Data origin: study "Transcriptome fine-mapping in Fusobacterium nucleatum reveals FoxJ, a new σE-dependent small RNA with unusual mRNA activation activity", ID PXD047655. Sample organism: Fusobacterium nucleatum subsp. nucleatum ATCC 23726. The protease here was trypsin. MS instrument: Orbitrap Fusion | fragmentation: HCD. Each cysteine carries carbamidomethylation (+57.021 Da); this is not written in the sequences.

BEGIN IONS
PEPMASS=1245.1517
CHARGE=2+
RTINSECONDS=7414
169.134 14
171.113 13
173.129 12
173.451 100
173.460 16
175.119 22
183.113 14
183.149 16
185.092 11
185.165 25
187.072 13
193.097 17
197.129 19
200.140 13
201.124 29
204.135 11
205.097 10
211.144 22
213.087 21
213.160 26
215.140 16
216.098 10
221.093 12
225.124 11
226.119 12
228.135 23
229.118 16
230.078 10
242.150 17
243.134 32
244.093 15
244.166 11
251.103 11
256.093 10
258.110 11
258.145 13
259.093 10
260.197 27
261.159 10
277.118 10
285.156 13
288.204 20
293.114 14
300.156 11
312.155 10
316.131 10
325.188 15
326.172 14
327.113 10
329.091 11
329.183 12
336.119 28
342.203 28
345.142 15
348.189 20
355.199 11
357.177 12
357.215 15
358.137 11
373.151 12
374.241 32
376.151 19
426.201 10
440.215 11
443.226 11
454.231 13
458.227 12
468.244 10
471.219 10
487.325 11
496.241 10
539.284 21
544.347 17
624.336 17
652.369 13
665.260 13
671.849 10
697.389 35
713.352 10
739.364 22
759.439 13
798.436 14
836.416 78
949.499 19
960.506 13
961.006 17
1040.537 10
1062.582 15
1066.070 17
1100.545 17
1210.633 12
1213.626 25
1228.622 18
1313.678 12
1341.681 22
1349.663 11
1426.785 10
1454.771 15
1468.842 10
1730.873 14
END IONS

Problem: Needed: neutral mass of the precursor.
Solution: It is 2488.289 Da, since (m/z − 1.00728) × 2 gives that value.

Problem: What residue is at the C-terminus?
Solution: Lysine, i.e. K.

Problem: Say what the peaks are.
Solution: 260.197 [y2] | 374.241 [y3] | 487.325 [y4] | 544.347 [y5] | 759.439 [y8] | 960.506 [y18(2+)] | 213.160 [b2] | 342.203 [b3] | 1100.545 [b10] | 1213.626 [b11] | 1341.681 [b12] | 1454.771 [b13] | 1730.873 [b15] | 357.215 [y3-NH3] | 185.165 [a2] | 961.006 [y18(2+)+i]

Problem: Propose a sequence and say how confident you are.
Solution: VLEIDGDRAMIQLFEGSAGINLK [strong, 90%]

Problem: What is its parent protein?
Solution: V-type ATP synthase beta chain (atpB, Q8RI79), residues 44 to 66.

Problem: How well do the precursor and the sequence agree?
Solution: Theoretical m/z 1245.1571; mass error -4.3 ppm.

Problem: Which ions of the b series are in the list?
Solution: b2, b3, b10, b11, b12, b13 and b15.